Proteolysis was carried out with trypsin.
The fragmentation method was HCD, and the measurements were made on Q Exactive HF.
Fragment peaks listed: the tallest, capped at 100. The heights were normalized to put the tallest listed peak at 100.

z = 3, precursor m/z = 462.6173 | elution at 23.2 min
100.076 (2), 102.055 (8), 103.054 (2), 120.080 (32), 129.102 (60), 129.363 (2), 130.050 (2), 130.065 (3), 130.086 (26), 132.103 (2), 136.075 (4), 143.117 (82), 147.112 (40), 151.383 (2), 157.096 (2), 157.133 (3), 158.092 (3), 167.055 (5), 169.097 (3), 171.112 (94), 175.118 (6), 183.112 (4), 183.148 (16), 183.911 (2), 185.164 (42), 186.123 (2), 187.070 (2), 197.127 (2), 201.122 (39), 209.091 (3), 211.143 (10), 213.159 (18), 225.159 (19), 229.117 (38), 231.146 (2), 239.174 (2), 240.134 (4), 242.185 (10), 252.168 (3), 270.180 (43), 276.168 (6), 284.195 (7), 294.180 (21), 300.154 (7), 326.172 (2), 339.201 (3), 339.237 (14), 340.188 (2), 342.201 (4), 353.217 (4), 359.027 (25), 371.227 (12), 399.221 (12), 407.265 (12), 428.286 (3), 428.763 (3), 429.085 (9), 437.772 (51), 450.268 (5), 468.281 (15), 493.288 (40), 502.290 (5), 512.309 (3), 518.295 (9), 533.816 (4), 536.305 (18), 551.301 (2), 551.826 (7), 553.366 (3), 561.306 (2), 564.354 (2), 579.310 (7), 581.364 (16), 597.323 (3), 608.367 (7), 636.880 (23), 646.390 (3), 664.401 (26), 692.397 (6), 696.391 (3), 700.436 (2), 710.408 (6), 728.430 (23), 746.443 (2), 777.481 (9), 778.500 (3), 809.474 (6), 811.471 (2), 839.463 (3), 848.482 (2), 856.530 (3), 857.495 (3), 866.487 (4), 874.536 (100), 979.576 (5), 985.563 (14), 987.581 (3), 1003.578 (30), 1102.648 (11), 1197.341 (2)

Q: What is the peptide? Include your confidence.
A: LGLVEPLKELFK, very high

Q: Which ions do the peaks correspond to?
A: y1 147.112 | y2 294.180 | y3 407.265 | y4 536.305 | y5 664.401 | y6 777.481 | y7 874.536 | y7++ 437.772 | y8 1003.578 | y8++ 502.290 | y9 1102.648 | y9++ 551.826 | y10++ 608.367 | y11++ 636.880 | b2 171.112 | b3 284.195 | b5 512.309 | b9 979.576 | y1-H2O 129.102 | y1-NH3 130.086 | y2-H2O 276.168 | y4-H2O 518.295 | y5-H2O 646.390 | y7-H2O 856.530 | y7-H2O++ 428.763 | y8-H2O 985.563 | y8-H2O++ 493.288 | a2 143.117 | internal PL-CO 183.148 | internal LV-CO 185.164 | internal VE-CO 201.122 | internal PL 211.143 | internal LV 213.159 | internal VE 229.117 | internal LK 242.185 | internal GLV 270.180 | internal VEP 326.172 | internal PLK 339.237 | internal EPL 340.188 | internal LVE 342.201 | internal LKE-H2O 353.217 | internal LKE 371.227 | internal GLVE 399.221 | internal EPLK 468.281 | internal PLKEL 581.364 | internal PLKELF 728.430 | E immonium 102.055 | F immonium 120.080

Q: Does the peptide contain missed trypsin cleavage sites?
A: 1, C-terminal to K8.

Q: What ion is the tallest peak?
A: Identity of m/z 874.536: y7 - the last 7 residues (PLKELFK), charge 1+.

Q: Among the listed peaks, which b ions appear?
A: b2, b3, b5 and b9.

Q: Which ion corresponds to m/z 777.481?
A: That's y6 at m/z 777.481, in other words the last 6 residues (LKELFK), charge 1+.